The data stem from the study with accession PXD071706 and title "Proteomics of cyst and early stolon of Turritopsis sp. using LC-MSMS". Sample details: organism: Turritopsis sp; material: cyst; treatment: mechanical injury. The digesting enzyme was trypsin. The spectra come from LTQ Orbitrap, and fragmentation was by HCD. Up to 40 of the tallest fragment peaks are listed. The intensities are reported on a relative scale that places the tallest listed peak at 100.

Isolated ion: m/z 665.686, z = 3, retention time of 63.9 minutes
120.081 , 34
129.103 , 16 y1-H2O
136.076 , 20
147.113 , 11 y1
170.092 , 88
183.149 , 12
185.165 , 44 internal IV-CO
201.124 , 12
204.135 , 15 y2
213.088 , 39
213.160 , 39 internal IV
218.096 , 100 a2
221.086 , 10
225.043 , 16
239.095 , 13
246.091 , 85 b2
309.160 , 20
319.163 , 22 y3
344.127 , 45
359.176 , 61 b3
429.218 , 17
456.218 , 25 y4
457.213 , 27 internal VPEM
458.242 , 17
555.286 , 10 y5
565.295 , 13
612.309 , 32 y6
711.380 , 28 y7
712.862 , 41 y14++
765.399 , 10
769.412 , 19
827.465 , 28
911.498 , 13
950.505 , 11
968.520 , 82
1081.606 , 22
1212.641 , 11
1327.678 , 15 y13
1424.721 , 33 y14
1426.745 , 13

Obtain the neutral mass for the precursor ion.
It comes to 1994.036 Da, via (m/z − 1.00728) × 3.

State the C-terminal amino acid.
The residue is lysine (K).

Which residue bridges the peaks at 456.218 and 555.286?
Difference 99.068, in line with valine (V) (residue mass 99.068).

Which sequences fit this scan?
NMIIVPEMIGSVVGVHN(deam)GK
Probability: 0.95

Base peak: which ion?
m/z 218.096 represents a2, namely the first 2 residues (NM), charge 1+, minus CO.

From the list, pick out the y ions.
y1, y2, y3, y4, y5, y6, y7, y13 and y14.